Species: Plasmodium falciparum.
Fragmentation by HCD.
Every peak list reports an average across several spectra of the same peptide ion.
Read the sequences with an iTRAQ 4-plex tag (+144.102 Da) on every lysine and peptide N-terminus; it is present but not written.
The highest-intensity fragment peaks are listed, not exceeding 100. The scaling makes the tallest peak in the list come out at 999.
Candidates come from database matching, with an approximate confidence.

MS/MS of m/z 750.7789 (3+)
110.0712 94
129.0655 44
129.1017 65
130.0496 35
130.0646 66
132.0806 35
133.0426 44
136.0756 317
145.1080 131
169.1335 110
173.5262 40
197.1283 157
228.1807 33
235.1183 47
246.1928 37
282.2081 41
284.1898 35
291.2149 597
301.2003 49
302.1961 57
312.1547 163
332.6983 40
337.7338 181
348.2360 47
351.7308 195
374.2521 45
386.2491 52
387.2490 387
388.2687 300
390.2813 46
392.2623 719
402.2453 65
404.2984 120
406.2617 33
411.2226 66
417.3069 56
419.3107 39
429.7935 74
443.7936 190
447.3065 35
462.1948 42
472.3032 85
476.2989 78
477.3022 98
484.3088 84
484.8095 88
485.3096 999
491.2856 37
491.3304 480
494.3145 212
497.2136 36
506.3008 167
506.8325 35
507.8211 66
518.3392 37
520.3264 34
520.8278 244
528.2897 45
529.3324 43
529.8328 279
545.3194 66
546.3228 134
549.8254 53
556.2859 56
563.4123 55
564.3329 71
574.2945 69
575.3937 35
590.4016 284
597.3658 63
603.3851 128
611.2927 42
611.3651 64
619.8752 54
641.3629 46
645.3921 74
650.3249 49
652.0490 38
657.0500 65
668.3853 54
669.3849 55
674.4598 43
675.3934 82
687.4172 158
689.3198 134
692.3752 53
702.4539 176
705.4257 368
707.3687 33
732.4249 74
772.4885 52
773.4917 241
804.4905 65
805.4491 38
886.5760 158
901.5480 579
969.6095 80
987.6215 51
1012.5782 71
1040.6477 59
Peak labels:
| m/z | ion |
|---|---|
| 291.2149 | y1 |
| 392.2623 | y2 |
| 491.3304 | y3 |
| 590.4016 | y4 |
| 705.4257 | y5 |
| 804.4905 | y6 |
| 901.5480 | y7 |
| 417.3069 | b1 |
| 603.3851 | b2 |
| 302.1961 | b2(2+) |
| 702.4539 | b3 |
| 351.7308 | b3(2+) |
| 773.4917 | b4 |
| 387.2490 | b4(2+) |
| 886.5760 | b5 |
| 443.7936 | b5(2+) |
| 987.6215 | b6 |
| 494.3145 | b6(2+) |
| 529.8328 | b7(2+) |
| 611.3651 | b8(2+) |
| 675.3934 | b9(2+) |
| 374.2521 | y2-H2O |
| 687.4172 | y5-H2O |
| 1012.5782 | y8-NH3 |
| 506.3008 | y8-H2O(2+) |
| 969.6095 | b6-H2O |
| 485.3096 | b6-H2O(2+) |
| 1040.6477 | b7-H2O |
| 520.8278 | b7-H2O(2+) |
| 575.3937 | a2 |
| 674.4598 | a3 |
| 169.1335 | int(PV-CO) |
| 197.1283 | int(PV) |
| 312.1547 | int(PVD) |
| 411.2226 | int(PVDV) |
| 136.0756 | immonium Y |
| 145.1080 | whole tag |
Sequence: KWVALTAYQPVDVVTK
P(correct): 99%
Competing matches: n/a
PTMs: only the fixed ones
Intensity explained: 68%
Order not fixed by the main ion series: none